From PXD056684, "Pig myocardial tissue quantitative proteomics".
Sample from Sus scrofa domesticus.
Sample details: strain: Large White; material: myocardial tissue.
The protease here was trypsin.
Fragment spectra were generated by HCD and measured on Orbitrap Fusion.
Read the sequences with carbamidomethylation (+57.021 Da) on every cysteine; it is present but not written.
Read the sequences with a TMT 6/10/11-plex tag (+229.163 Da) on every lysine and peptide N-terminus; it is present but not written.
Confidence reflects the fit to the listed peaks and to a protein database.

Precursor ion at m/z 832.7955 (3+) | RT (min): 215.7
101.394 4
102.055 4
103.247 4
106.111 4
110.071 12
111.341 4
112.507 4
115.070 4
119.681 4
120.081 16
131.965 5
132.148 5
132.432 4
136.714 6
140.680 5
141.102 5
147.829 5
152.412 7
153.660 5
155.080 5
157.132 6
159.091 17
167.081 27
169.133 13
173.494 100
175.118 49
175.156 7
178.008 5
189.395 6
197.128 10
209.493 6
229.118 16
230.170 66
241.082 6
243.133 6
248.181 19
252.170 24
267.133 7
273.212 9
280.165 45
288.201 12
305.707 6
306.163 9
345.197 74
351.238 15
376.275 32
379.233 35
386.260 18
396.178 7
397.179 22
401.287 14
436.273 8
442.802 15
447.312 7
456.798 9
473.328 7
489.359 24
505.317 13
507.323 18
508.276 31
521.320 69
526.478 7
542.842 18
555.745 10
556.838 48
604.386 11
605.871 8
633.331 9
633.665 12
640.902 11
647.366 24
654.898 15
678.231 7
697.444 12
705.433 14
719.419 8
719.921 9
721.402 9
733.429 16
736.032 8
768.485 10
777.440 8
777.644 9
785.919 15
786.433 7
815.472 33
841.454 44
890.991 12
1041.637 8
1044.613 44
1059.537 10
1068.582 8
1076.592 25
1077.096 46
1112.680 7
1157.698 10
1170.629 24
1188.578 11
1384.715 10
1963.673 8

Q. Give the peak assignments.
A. 175.12: y1+, 288.20: y2+, 401.29: y3+, 815.47: y6+, 1059.54: y8+, 1188.58: y9+, 1384.72: y11+, 1076.59: y16++, 345.20: b1+, 456.80: b4++, 1041.64: b5+, 521.32: b5++, 1112.68: b6+, 556.84: b6++, 654.90: b8++, 719.42: b9++, 841.45: b11++, 890.99: b12++, 697.44: int. PKLE, 768.49: int. PKLEA, 102.06: E immonium, 159.09: W immonium, 230.17: tag ion, 719.92: b9++ 13C, 1077.10: y16++ 13C

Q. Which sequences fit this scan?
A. DPKLEAPVEEDVWEILR
Probability correct: 0.99

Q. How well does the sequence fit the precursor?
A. The error is -1.2 ppm, given a calculated m/z of 832.7965.

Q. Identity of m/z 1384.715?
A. The peak at m/z 1384.715 is the ion y11+, which here means the last 11 residues (PVEEDVWEILR), charge 1+.

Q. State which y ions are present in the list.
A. y1, y2, y3, y6, y8, y9, y11 and y16.